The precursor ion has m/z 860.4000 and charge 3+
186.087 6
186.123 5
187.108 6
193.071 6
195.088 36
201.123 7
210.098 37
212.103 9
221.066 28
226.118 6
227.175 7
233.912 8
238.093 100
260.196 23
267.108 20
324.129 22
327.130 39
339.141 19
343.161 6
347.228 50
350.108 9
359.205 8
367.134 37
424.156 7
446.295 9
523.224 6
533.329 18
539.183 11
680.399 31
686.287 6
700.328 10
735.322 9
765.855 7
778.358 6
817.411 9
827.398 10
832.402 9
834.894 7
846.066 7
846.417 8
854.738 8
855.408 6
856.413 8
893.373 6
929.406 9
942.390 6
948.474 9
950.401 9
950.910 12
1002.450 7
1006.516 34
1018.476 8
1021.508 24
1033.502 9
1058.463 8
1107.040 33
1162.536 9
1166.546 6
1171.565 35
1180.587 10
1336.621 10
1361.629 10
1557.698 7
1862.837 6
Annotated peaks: 187.11 [int. SV] | 201.12 [int. SL] | 210.10 [a2] | 212.10 [int. PN] | 227.18 [int. LI] | 238.09 [b2] | 260.20 [y2] | 267.11 [int. HE] | 324.13 [int. HEG] | 327.13 [int. PND] | 339.14 [a3] | 347.23 [y3] | 367.13 [b3] | 424.16 [b4] | 446.30 [y4] | 533.33 [y5] | 539.18 [b5] | 680.40 [y6] | 700.33 [b12²⁺] | 735.32 [b13-NH3²⁺] | 854.74 [p-NH3³⁺] | 950.40 [b17²⁺] | 950.91 [b17²⁺ iso1] | 1006.52 [y9] | 1058.46 [b19-H2O²⁺] | 1107.04 [y20²⁺] | 1162.54 [y21-H2O²⁺] | 1171.57 [y21²⁺] | 1180.59 [y11]
Match: (+43.01)-GHEGDFLIRDSESSPNDFSVSLK
P(correct): 90%
Mods: carbamylation on the N-terminus
Molecular formula: C110H167N31O41
Error: -6.0 ppm
Matched intensity: 66%
Cleavages seen: 11 of 22
Stretches of unproven order: G1-H2, F6-E12, P15-D17, L22-K23

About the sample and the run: The sample was obtained from Homo sapiens. Sample details: material: lung tissue; clinical group: lung squamous cell carcinoma tumor; method: label-free LC-MS/MS, Q Exactive, basic reversed-phase fractionation; fraction: bRPLC fraction 02. Digestion of the proteins employed trypsin. The fragmentation method was HCD.